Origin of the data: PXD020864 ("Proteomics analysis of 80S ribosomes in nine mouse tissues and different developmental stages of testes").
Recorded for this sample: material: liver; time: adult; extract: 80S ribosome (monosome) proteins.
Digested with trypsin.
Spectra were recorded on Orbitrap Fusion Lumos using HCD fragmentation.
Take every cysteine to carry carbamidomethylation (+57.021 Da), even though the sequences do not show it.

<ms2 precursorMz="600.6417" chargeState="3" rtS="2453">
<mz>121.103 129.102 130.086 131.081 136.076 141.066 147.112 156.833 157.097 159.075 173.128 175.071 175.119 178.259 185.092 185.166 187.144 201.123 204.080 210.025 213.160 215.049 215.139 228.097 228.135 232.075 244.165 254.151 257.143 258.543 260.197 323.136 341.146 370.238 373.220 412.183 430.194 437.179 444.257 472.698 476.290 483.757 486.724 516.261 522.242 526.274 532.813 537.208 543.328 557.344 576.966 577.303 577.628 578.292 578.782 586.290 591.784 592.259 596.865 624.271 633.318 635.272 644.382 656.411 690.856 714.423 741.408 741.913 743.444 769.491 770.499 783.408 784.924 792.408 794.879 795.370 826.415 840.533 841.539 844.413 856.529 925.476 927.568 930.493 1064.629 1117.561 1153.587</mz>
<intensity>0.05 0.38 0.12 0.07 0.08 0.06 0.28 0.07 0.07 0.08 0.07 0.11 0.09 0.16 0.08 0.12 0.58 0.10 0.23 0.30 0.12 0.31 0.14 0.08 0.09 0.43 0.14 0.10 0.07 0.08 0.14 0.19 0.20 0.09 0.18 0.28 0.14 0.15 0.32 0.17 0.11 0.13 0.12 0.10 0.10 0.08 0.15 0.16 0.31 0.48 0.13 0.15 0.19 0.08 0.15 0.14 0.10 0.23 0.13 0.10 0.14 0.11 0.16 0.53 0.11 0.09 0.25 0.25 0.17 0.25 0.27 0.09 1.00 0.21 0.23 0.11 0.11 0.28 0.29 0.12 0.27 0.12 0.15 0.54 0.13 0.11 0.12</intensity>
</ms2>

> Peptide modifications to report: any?
No modification to report.

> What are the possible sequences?
ACSSSDKHALVTPWLK (confident)

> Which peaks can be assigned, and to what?
129.102 y1-H2O
130.086 y1-NH3
147.112 y1
204.080 a2
232.075 b2
260.197 y2
437.179 b8(2+)
472.698 b9(2+)
532.813 y9(2+)
543.328 y4
576.966 y15(3+)
577.303 y15(3+) 13C
596.865 y10(2+)
644.382 y5
741.408 y13(2+)
741.913 y13(2+) 13C
743.444 y6
784.924 y14(2+)
856.529 y7
927.568 y8
1064.629 y9
Looks chimeric with: ETQALVLAPTR, charge 2, m/z 599.84; its peaks: y1 175.119, y3 373.220, b4 430.194, y4 444.257, y5 557.344, y6 656.411, y7 769.491, y8 840.533